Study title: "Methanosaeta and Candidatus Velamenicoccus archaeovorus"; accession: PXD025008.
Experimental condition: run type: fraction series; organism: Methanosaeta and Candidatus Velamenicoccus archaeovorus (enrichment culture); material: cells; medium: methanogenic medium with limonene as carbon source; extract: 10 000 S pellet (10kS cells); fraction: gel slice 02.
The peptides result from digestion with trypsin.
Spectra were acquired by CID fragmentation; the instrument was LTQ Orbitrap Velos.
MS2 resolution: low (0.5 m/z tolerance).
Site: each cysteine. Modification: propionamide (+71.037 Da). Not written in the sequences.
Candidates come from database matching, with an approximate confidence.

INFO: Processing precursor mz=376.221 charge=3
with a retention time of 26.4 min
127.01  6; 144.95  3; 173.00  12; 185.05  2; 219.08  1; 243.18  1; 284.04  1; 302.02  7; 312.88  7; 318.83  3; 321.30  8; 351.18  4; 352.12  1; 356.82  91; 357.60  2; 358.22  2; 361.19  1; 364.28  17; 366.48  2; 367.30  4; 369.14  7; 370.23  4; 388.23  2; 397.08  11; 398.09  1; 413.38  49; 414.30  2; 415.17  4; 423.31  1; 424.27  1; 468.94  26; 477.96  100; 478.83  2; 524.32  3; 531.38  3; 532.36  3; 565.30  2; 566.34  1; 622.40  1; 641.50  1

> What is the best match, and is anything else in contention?
GDELAPGVLKK, almost certain, 99%

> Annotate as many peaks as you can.
a2 at 144.95; b2 at 173.00; b3 at 302.02; y6 2+ at 321.30; y7 2+ at 356.82; b4-H2O at 397.08; b4-H2O isotope at 398.09; y8 2+ at 413.38; b4 at 415.17; y9-H2O 2+ at 468.94; y9 2+ at 477.96; b6-H2O at 565.30